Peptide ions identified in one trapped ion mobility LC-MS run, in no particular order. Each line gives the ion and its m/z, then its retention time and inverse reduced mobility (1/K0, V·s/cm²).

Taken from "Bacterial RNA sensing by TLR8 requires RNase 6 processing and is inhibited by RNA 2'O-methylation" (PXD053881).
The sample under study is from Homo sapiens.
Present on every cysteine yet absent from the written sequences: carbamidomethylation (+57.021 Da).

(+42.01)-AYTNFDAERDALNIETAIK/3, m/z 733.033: 76.7 min, 1/K0 0.954
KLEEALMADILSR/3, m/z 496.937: 72.8 min, 1/K0 0.745
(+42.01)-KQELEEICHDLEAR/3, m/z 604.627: 59.6 min, 1/K0 0.863
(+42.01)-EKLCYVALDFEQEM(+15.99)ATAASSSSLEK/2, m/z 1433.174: 85.3 min, 1/K0 1.422